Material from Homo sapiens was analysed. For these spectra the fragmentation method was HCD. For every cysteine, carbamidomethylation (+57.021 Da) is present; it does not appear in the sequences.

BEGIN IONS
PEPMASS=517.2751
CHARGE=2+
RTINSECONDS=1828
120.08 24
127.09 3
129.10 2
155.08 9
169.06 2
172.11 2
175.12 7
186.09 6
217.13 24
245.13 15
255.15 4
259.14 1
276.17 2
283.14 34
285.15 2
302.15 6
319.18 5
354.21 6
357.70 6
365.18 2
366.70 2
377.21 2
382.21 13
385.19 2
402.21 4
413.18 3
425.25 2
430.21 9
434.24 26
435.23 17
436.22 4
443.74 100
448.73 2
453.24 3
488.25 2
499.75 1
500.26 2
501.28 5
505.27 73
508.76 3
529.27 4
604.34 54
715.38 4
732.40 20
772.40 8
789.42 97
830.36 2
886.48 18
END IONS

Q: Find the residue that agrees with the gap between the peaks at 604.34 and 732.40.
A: The gap is 128.06, which matches glutamine (Q), residue mass 128.06.

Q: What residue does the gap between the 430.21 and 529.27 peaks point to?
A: Difference 99.06, in line with valine (V) (residue mass 99.07).

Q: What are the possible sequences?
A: FPGQVAGTTR
Confidence: confident
Alternative assignments: none

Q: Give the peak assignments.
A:
175.12 y1
276.17 y2
377.21 y3
434.24 y4
505.27 y5
604.34 y6
732.40 y7
366.70 y7^2
789.42 y8
886.48 y9
443.74 y9^2
245.13 b2
302.15 b3
430.21 b4
529.27 b5
259.14 y2-NH3
488.25 y5-NH3
715.38 y7-NH3
357.70 y7-H2O^2
772.40 y8-NH3
435.23 y9-NH3^2
413.18 b4-NH3
217.13 a2
402.21 a4
501.28 a5
508.76 parent-NH3^2
127.09 internal PG-CO
155.08 internal PG
186.09 internal GQ
283.14 internal PGQ
285.15 internal GQV
382.21 internal PGQV
453.24 internal PGQVA
120.08 immonium F